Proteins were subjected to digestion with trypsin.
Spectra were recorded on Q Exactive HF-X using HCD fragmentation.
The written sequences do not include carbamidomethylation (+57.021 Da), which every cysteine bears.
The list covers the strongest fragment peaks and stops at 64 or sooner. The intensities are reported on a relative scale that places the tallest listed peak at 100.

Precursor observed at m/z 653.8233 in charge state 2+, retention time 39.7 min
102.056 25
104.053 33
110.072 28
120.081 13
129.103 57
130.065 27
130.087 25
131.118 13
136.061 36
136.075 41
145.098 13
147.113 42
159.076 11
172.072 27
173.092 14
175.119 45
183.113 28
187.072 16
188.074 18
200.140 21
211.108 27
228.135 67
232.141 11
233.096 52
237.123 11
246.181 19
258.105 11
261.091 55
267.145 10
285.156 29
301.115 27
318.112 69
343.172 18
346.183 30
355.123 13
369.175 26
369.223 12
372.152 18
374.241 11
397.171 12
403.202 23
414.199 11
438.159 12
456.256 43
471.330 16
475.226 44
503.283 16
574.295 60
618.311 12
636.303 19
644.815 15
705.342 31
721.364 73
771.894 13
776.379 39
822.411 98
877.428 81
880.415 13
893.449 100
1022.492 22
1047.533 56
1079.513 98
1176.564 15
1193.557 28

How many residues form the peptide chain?
Length: 12 residues.

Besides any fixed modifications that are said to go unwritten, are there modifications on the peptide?
No modifications to list.

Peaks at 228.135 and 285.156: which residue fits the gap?
For a gap of 57.021, the match is glycine (G), with residue mass 57.021.

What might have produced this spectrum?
{"INGEATFVENGR": "high"}

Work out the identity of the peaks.
y8 (893.449); y10 (1079.513); y7 (822.411); y6 (721.364); b2 (228.135); y5 (574.295); y1 (175.119); y4 (475.226); y3 (346.183); b3 (285.156); y11 (1193.557); b2-NH3 (211.108); internal NGE (301.115); internal NG (172.072); Imm-E (102.056); y9 (1022.492); a2 (200.140); internal NGEA (372.152); internal GE (187.072); p-H2O++ (644.815); internal AT (173.092); internal AT-CO (145.098); Imm-F (120.081); b4-NH3 (397.171); y2 (232.141); b4 (414.199); internal GE-CO (159.076); b3-H2O (267.145)
Probable second peptide in the scan: MEGLTASDEGAVK/2 at m/z 654.31, with y1 (147.113); y2 (246.181); b2 (261.091); b3 (318.112); y4 (374.241); y5 (503.283); y6 (618.311); y7 (705.342); y8 (776.379); y9 (877.428); y11 (1047.533)